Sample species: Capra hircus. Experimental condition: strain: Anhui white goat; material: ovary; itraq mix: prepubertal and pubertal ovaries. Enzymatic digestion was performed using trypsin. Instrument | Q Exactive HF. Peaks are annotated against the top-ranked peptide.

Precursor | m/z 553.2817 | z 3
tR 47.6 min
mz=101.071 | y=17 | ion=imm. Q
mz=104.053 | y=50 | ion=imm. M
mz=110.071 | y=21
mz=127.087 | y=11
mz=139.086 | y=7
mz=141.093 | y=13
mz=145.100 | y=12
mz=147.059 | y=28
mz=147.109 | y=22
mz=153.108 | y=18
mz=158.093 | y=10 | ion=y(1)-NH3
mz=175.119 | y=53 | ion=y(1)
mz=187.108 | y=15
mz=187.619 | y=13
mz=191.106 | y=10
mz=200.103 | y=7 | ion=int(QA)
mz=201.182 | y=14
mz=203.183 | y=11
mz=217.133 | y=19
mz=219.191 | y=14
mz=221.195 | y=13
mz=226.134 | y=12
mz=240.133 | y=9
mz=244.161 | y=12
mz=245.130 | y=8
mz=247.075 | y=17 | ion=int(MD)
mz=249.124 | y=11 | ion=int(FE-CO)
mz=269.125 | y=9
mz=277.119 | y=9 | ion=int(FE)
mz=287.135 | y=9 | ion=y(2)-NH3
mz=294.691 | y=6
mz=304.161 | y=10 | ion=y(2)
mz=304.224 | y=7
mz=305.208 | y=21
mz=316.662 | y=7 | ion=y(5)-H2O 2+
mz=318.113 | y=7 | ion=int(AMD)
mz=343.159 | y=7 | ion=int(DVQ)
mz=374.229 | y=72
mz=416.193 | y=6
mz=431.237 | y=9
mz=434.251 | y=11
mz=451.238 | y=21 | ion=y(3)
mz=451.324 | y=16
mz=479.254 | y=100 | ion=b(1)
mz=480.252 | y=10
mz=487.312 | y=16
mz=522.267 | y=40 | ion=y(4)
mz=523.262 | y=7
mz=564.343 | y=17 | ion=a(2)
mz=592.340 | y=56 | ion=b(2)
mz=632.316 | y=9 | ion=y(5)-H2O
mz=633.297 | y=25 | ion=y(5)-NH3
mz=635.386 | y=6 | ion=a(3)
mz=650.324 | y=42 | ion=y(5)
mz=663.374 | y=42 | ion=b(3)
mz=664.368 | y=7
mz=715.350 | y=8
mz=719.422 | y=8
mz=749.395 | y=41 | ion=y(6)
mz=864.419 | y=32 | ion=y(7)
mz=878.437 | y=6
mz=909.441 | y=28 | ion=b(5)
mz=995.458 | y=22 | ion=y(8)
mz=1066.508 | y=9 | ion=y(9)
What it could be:
* (+304.21)-C(+71.04)LAMDVQAFER: strong, 90%
Chemical formula: C64[13C]7H116N19[15N]O21S2
Calculated monoisotopic mass: 1656.8271 Da
Precursor mass error: -2.3 ppm
Bond coverage: 10 of 10
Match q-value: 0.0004
Measured neutral mass: 1656.823 Da